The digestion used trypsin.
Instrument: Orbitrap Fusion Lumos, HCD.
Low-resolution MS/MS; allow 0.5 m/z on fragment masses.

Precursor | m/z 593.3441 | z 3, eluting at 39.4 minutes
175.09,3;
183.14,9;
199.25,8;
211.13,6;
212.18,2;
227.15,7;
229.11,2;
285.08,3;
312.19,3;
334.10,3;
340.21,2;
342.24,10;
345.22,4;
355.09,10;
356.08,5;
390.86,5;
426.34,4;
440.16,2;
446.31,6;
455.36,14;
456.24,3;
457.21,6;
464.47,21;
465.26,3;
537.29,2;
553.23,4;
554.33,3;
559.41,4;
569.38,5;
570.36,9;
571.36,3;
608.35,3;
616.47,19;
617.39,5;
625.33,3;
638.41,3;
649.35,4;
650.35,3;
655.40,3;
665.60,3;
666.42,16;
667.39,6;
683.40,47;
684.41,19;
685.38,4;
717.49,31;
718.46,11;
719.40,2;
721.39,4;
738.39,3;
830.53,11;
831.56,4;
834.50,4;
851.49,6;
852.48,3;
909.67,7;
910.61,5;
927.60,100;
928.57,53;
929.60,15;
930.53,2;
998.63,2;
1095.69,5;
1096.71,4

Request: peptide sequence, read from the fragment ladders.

The precursor has m/z 593.3441 and charge 3+, which gives a neutral mass of 1777.010 Da.

From a start of water plus a proton (19.018), the y ions read from the C-terminal end:
y1 175.09: +156.07 = R
y3 345.22: +170.13 = possibly A + V, or G + L/I (order not shown)
y4 446.31: +101.09 = T
y5 559.41: +113.10 = L/I
y6 616.47: +57.06 = G
y7 717.49: +101.02 = T
y8 830.53: +113.04 = L/I
y9 927.60: +97.07 = P
y10 998.63: +71.03 = A
y11 1095.69: +97.06 = P
How far from the last y ion to MH+? 682.33 = an open gap

b series, read from the N-terminus, beginning at a proton (1.007):
b2 227.15: +226.14 = possibly E + P, or L/I + L/I (order not shown)
b3 340.21: +113.06 = L/I
b4 455.36: +115.15 = D
b5 569.38: +114.02 = N
b6 683.40: +114.02 = N
b8 851.49: +168.09 = possibly A + P (order not shown)

The steps fix [gap 226.14]LDNNPAPLTGLT[gap 170.13]R, where a mass stands for residues that they leave open. L stands for leucine or isoleucine, which have the same mass.

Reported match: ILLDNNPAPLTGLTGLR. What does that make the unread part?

226.14 = IL (calculated 226.168)
170.13 = GL (calculated 170.106)
Whole peptide: calculated 1777.010 Da, measured 1777.010.

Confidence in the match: secure
Identified fragments:
y1+ 175.09
a2+ 199.25
b2+ 227.15
b3+ 340.21
b6++ 342.24
y3+ 345.22
b8++ 426.34
y4+ 446.31
b4+ 455.36
b4+ isotope 456.24
y9++ 464.47
y5+ 559.41
b5+ 569.38
y6+ 616.47
y6+ isotope 617.39
b6-NH3+ 666.42
b6-NH3+ isotope 667.39
b6+ 683.40
b6+ isotope 684.41
y7+ 717.49
y7+ isotope 718.46
y8+ 830.53
y8+ isotope 831.56
b8-NH3+ 834.50
b8+ 851.49
b8+ isotope 852.48
y9+ 927.60
y9+ isotope 928.57
y10+ 998.63
y11+ 1095.69
y11+ isotope 1096.71